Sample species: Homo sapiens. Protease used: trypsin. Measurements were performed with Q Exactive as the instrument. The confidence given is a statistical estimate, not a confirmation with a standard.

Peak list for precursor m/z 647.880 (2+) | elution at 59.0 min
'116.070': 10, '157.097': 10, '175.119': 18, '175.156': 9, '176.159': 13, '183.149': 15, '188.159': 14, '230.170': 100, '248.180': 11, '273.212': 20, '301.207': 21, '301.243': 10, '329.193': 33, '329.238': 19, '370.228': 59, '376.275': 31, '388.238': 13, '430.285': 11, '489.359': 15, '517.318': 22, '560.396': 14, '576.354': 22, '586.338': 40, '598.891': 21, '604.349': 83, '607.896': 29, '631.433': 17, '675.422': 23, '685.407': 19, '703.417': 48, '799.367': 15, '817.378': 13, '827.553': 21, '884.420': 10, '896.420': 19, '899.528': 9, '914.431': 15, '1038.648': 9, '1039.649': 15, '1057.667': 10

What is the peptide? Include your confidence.
[TMT6plex]-AS[Phospho]PVAALK[TMT6plex]
Confidence: 99%
Could also be: none

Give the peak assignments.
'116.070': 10 unassigned, '157.097': 10 unassigned, '175.119': 18 unassigned, '175.156': 9 unassigned, '176.159': 13 unassigned, '183.149': 15 unassigned, '188.159': 14 unassigned, '230.170': 100 whole tag, '248.180': 11 unassigned, '273.212': 20 a1, '301.207': 21 b1, '301.243': 10 unassigned, '329.193': 33 unassigned, '329.238': 19 unassigned, '370.228': 59 b2-H3PO4, '376.275': 31 y1, '388.238': 13 unassigned, '430.285': 11 unassigned, '489.359': 15 y2, '517.318': 22 unassigned, '560.396': 14 y3, '576.354': 22 unassigned, '586.338': 40 unassigned, '598.891': 21 precursor-H3PO4²⁺, '604.349': 83 unassigned, '607.896': 29 unassigned, '631.433': 17 y4, '675.422': 23 unassigned, '685.407': 19 unassigned, '703.417': 48 unassigned, '799.367': 15 unassigned, '817.378': 13 unassigned, '827.553': 21 y6, '884.420': 10 unassigned, '896.420': 19 unassigned, '899.528': 9 unassigned, '914.431': 15 unassigned, '1038.648': 9 unassigned, '1039.649': 15 unassigned, '1057.667': 10 unassigned

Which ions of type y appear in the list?
y1, y2, y3, y4 and y6.